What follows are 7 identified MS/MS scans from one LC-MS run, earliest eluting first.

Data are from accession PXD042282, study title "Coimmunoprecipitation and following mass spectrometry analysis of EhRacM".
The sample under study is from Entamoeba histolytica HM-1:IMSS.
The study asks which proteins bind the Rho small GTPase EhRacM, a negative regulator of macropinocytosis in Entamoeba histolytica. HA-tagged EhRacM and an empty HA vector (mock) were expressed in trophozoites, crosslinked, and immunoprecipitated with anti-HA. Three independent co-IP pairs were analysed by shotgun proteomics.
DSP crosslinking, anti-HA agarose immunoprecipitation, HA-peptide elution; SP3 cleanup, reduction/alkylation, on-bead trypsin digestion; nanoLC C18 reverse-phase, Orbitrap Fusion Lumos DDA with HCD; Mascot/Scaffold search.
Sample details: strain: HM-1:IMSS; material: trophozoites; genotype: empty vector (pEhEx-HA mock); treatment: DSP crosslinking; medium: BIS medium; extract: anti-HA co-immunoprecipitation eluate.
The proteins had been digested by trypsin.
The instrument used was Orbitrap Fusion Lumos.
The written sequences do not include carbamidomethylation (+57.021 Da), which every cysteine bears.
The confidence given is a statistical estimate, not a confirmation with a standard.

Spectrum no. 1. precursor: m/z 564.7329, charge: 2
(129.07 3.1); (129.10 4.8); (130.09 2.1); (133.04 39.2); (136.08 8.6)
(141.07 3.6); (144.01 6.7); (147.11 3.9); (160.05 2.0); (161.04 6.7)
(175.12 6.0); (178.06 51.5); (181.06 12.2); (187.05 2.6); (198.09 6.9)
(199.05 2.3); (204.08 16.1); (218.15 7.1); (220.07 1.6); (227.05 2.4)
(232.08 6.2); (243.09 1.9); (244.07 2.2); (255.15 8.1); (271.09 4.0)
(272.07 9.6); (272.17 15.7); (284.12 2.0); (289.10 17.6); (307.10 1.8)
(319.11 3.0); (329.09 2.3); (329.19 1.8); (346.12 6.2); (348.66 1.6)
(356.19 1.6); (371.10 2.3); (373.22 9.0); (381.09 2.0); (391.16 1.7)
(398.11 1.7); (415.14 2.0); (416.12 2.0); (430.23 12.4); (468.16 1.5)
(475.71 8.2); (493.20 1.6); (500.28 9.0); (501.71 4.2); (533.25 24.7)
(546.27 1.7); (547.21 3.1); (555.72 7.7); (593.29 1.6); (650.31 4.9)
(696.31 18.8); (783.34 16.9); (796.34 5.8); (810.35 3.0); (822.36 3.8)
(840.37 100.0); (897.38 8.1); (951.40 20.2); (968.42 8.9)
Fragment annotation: 175.12: y1 | 272.17: y2 | 373.22: y3 | 533.25: y4 | 696.31: y5 | 348.66: y5 2+ | 783.34: y6 | 840.37: y7 | 968.42: y8 | 289.10: b2 | 346.12: b3 | 255.15: y2-NH3 | 356.19: y3-NH3 | 822.36: y7-H2O | 951.40: y8-NH3 | 475.71: y8-H2O 2+ | 271.09: b2-H2O | 272.07: b2-NH3 | 329.09: b3-NH3 | 415.14: b4-H2O | 416.12: b4-NH3 | 133.04: a1 | 555.72: precursor-H2O 2+ | 468.16: internal-GSYC | 136.08: Y immonium
Best candidate: CQGSYCTPR
ID confidence: 99%
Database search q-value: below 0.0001
Species: Entamoeba histolytica
Neutral mass: 1127.451 Da
Likely also present: CASCGYPDAK (2+), giving 147.11: y1 | 218.15: y2 | 232.08: b2 | 319.11: b3 | 430.23: y4 | 593.29: y5 | 650.31: y6 | 810.35: y7 | 897.38: y8

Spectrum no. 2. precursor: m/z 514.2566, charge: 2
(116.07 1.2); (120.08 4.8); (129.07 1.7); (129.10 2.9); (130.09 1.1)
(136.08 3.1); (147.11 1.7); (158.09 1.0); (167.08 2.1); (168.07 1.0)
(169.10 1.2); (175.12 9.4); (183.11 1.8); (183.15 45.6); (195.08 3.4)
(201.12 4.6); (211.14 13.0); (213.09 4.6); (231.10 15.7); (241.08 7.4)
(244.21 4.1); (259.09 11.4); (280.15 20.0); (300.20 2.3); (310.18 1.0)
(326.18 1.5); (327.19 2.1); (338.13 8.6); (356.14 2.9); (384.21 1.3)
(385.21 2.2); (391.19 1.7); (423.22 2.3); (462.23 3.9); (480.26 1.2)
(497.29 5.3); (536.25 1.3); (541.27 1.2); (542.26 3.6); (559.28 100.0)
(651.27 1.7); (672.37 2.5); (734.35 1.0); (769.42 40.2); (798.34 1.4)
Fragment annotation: 175.12: y1 | 391.19: y3 | 462.23: y4 | 559.28: y5 | 280.15: y5 2+ | 672.37: y6 | 769.42: y7 | 385.21: y7 2+ | 259.09: b2 | 356.14: b3 | 158.09: y1-NH3 | 541.27: y5-H2O | 542.26: y5-NH3 | 241.08: b2-H2O | 338.13: b3-H2O | 231.10: a2 | 169.10: internal-PA | 183.15: internal-PI-CO | 211.14: internal-PI
Best candidate: EEPIPASER
ID confidence: 99%
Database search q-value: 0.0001
Species: Entamoeba histolytica
Neutral mass: 1026.499 Da

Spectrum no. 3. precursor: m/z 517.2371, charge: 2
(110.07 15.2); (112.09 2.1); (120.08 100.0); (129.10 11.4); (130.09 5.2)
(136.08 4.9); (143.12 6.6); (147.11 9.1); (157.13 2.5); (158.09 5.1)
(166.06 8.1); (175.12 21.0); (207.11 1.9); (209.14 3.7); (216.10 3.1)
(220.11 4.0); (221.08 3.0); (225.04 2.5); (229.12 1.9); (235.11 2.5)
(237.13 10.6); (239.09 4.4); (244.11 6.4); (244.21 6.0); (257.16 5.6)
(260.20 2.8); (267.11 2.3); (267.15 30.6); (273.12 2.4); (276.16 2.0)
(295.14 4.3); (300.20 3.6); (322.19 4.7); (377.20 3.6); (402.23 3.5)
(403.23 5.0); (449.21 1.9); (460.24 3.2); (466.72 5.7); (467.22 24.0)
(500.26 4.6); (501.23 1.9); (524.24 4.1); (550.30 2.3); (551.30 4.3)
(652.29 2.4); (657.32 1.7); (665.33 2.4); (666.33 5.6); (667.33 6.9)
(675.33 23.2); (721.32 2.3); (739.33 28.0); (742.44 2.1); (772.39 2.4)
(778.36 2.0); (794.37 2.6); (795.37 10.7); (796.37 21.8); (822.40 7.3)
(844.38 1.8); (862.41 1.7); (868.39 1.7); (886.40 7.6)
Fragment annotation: 147.11: y1 | 276.16: y2 | 377.20: y3 | 524.24: y4 | 652.29: y5 | 739.33: y6 | 886.40: y7 | 295.14: b2 | 129.10: y1-H2O | 130.09: y1-NH3 | 460.24: y4-CH4SO | 675.33: y6-CH4SO | 721.32: y6-H2O | 822.40: y7-CH4SO | 868.39: y7-H2O | 267.15: a2 | 207.11: internal-FS-CO | 216.10: internal-SQ | 235.11: internal-FS | 120.08: F immonium
Best candidate: FFSQM(+15.99)TEK
ID confidence: 99%
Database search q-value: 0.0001
Species: Entamoeba histolytica
Neutral mass: 1032.460 Da

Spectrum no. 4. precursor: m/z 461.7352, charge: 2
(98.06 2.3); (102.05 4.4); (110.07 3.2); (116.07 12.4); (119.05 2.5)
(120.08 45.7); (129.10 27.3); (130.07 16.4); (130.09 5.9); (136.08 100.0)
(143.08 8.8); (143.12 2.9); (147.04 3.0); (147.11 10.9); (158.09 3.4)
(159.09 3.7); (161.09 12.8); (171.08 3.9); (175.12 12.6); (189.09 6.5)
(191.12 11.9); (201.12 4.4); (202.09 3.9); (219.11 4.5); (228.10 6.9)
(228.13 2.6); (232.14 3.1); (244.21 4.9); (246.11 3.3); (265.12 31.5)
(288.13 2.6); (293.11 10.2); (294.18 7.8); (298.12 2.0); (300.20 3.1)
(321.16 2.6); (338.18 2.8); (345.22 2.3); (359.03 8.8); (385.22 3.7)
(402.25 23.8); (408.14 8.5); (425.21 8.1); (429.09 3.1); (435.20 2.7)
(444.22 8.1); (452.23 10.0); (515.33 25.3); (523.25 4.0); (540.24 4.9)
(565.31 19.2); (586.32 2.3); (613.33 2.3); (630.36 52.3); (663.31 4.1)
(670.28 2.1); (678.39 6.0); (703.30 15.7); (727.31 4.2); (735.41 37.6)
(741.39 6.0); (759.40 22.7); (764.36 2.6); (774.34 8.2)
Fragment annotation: 175.12: y1 | 345.22: y3 | 402.25: y4 | 515.33: y5 | 630.36: y6 | 759.40: y7 | 293.11: b2 | 408.14: b3 | 158.09: y1-NH3 | 385.22: y4-NH3 | 613.33: y6-NH3 | 741.39: y7-H2O | 265.12: a2 | 228.13: internal-IGG | 102.05: E immonium | 136.08: Y immonium
Best candidate: YEDIGGLR
ID confidence: 99%
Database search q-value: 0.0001
Neutral mass: 921.456 Da
Likely also present: STGLINYR (2+), giving 189.09: b2 | 246.11: b3 | 338.18: y2 | 452.23: y3 | 565.31: y4 | 586.32: b6 | 678.39: y5 | 735.41: y6

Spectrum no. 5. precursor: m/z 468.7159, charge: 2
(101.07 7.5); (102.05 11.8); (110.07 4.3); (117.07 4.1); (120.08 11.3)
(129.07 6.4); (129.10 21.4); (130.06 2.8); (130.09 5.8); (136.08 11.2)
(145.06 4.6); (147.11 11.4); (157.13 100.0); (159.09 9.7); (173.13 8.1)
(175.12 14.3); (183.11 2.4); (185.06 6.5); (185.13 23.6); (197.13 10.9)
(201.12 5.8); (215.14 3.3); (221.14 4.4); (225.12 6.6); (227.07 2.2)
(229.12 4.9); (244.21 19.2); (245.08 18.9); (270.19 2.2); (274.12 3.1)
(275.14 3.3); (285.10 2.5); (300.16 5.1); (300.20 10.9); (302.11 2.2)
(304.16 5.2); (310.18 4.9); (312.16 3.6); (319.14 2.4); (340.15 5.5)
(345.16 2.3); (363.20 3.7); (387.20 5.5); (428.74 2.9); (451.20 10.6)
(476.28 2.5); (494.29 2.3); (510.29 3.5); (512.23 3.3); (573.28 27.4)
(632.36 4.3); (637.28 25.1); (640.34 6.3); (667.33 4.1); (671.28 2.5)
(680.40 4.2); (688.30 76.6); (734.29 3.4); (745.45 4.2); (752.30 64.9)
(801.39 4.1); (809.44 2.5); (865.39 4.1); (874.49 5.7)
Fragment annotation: 175.12: y1 | 304.16: y2 | 451.20: y3 | 637.28: y4 | 319.14: y4 2+ | 752.30: y5 | 865.39: y6 | 185.13: b2 | 300.16: b3 | 387.20: y3-CH4SO | 573.28: y4-CH4SO | 688.30: y5-CH4SO | 734.29: y5-H2O | 801.39: y6-CH4SO | 157.13: a2 | 201.12: internal-LD-CO | 229.12: internal-LD | 274.12: internal-DW-CO | 302.11: internal-DW | 102.05: E immonium | 159.09: W immonium
Best candidate: ALDWM(+15.99)ER
ID confidence: 99%
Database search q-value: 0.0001
Species: Entamoeba histolytica
Neutral mass: 935.417 Da

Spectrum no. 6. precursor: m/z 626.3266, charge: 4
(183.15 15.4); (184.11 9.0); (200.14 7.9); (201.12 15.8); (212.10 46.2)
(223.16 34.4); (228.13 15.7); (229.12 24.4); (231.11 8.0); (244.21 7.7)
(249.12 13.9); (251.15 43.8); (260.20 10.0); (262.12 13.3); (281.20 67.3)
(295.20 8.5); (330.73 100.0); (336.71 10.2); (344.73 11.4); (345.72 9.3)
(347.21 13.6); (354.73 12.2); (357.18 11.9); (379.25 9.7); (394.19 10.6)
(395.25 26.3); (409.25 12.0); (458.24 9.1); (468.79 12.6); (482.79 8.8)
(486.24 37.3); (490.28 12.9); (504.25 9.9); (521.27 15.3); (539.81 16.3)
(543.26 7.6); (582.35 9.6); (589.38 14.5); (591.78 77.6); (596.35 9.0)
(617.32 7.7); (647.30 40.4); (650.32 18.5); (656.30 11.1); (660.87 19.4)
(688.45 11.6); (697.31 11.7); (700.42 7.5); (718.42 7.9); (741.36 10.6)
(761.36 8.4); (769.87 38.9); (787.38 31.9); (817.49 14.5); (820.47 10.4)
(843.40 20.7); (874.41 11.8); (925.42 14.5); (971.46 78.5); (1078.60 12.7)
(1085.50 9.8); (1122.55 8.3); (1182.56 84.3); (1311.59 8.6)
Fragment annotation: 260.20: y2 | 521.27: y4 | 650.32: y5 | 787.38: y6 | 394.19: y6 2+ | 874.41: y7 | 971.46: y8 | 486.24: y8 2+ | 1085.50: y9 | 543.26: y9 2+ | 1182.56: y10 | 591.78: y10 2+ | 1311.59: y11 | 656.30: y11 2+ | 741.36: y13 2+ | 769.87: y14 2+ | 843.40: y15 2+ | 251.15: b2 | 379.25: b3 | 589.38: b5 | 295.20: b5 2+ | 688.45: b6 | 344.73: b6 2+ | 817.49: b7 | 409.25: b7 2+ | 482.79: b8 2+ | 1078.60: b10 | 539.81: b10 2+ | 596.35: b11 2+ | 660.87: b12 2+ | 504.25: y4-NH3 | 647.30: y11-H2O 2+ | 761.36: y14-NH3 2+ | 223.16: a2 | 184.11: internal-PN-CO | 201.12: internal-VE-CO | 212.10: internal-PN | 228.13: internal-GGI | 229.12: internal-VE | 262.12: internal-FGG | 357.18: internal-GGIE
Best candidate: HIKPIVEFGGIEPNPSHETCIK
ID confidence: 99%
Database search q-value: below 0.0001
Species: Entamoeba histolytica
Neutral mass: 2501.277 Da

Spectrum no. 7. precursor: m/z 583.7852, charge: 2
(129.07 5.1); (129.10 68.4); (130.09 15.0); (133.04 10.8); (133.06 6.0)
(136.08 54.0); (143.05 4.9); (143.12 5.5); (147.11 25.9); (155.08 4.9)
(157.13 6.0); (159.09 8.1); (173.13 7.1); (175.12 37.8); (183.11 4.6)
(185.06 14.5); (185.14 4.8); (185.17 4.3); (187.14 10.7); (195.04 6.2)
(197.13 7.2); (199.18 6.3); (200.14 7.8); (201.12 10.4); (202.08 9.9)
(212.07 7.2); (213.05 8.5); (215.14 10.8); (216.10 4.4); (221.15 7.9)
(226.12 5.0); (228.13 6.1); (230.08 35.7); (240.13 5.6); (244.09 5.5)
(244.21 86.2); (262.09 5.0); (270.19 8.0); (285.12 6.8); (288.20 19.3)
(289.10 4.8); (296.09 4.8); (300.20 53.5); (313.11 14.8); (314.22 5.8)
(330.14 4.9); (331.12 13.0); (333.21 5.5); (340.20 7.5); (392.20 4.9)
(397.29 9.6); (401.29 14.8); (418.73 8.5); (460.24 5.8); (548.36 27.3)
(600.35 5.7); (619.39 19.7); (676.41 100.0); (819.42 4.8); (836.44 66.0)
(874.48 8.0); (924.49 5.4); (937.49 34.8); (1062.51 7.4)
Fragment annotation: 175.12: y1 | 288.20: y2 | 401.29: y3 | 548.36: y4 | 619.39: y5 | 676.41: y6 | 836.44: y7 | 418.73: y7 2+ | 937.49: y8 | 230.08: b2 | 331.12: b3 | 270.19: y2-H2O | 819.42: y7-NH3 | 460.24: y8-H2O 2+ | 212.07: b2-H2O | 213.05: b2-NH3 | 313.11: b3-H2O | 202.08: a2 | 129.07: internal-GA | 216.10: internal-NT | 262.09: internal-TC | 289.10: internal-CGA | 133.04: C(cam) immonium
Best candidate: DNTCGAFIIR
ID confidence: 99%
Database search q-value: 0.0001
Species: Entamoeba histolytica
Neutral mass: 1165.556 Da